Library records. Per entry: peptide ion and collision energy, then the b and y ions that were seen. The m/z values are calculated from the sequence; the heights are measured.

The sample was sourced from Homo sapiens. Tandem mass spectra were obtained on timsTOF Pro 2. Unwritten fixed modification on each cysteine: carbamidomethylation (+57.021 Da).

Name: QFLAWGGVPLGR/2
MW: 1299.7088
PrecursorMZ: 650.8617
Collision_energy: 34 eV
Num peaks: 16
276.134 52 b2
345.224 33 y3
389.218 57 b3
442.277 74 y4
460.255 44 b4
541.346 37 y5
598.367 41 y6
646.335 26 b5
655.389 100 y7
703.356 28 b6
760.378 28 b7
841.468 94 y8
859.446 28 b8
912.505 47 y9
1025.589 46 y10
1172.657 57 y11

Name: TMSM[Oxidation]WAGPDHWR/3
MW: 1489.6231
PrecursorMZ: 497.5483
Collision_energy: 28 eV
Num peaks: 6
384.183 100 y6++
629.775 96 y10++
710.337 60 y5
767.358 70 y6
838.395 65 y7
1024.475 78 y8

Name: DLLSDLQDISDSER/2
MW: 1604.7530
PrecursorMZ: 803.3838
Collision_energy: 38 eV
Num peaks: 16
229.118 43 b2
342.202 56 b3
391.194 20 y3
429.234 49 b4
506.221 49 y4
544.261 100 b5
593.253 29 y5
657.345 31 b6
706.337 53 y6
785.404 54 b7
821.364 65 y7
949.422 41 y8
1062.506 39 y9
1177.533 45 y10
1264.565 36 y11
1377.649 22 y12

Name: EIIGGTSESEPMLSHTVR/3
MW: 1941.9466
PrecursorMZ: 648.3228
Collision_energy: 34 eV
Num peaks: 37
243.134 44 b2
256.651 10 y4++
274.187 9 y2
300.167 4 y5++
356.218 24 b3
356.709 11 y6++
375.235 14 y3
413.239 17 b4
470.261 7 b5
470.755 33 y8++
512.294 50 y4
535.277 10 y9++
571.309 7 b6
578.793 35 y10++
599.326 86 y5
643.314 26 y11++
658.341 6 b7
686.830 31 y12++
712.410 54 y6
737.354 36 y13++
765.865 48 y14++
784.867 4 b15++
787.383 16 b8
794.375 100 y15++
835.391 7 b16++
843.451 30 y7
850.917 64 y16++
874.415 2 b9
907.459 3 y17++
940.503 70 y8
1003.458 5 b10
1069.546 13 y9
1156.578 19 y10
1231.551 5 b12
1285.620 12 y11
1372.653 7 y12
1587.743 5 y15

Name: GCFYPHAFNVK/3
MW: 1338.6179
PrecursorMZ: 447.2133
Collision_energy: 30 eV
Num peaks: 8
358.198 69 y6++
365.128 35 b3
406.724 84 y7++
488.256 55 y8++
507.293 87 y4
578.330 100 y5
715.389 77 y6
812.441 38 y7